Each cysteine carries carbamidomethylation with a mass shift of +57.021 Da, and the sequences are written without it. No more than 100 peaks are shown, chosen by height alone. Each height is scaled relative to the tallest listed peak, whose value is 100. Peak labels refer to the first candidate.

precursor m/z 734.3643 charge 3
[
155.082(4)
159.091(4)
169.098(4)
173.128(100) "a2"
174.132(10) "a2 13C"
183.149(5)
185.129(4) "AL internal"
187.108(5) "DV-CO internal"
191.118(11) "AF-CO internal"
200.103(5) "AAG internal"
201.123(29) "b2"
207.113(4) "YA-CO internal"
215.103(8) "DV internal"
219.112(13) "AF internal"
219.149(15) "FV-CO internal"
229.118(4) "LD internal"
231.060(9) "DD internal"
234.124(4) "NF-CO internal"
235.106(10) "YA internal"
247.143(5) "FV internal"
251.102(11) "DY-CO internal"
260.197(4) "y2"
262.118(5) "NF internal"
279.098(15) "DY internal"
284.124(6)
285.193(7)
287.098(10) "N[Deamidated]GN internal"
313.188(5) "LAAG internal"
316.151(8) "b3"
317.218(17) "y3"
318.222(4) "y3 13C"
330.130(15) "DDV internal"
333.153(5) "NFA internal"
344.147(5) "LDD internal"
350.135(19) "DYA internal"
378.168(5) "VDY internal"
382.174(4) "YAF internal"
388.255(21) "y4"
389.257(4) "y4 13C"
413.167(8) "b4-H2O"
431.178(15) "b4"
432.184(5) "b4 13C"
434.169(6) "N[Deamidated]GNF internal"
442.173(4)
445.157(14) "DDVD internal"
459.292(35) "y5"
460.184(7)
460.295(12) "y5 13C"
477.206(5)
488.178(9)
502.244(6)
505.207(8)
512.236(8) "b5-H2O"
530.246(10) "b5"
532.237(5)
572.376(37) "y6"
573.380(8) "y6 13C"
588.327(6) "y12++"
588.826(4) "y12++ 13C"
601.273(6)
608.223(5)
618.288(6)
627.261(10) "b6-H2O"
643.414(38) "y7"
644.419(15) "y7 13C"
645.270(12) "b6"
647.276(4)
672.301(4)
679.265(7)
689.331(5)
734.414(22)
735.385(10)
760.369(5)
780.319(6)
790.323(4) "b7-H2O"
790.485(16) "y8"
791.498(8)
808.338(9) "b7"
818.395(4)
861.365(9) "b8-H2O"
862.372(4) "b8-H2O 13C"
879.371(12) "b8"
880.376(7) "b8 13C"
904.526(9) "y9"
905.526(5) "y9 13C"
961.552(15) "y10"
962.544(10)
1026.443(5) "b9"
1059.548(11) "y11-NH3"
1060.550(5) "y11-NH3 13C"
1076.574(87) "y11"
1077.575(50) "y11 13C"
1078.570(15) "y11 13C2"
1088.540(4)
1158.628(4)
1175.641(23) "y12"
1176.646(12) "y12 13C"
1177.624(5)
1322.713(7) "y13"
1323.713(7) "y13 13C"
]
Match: SLDDVDYAFVN[Deamidated]GNFALAAGLK
Assignment confidence: 99%
Modifications: deamidation on N11
Elemental formula: C100H149N23O33
Monoisotopic mass: 2200.0688 Da
Precursor mass error: +1.0 ppm
Matched intensity: 83%
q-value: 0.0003
Protein match: Lipoprotein (Rmet_4988, Q1LDC6)
Protein positions: 190-210
Species: Cupriavidus metallidurans

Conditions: The sample was taken from Cupriavidus metallidurans CH34. Sample details: medium: Tris-buffered mineral salt medium with sodium gluconate. The protease here was trypsin. Instrument = Orbitrap Exploris 480; fragmentation = HCD.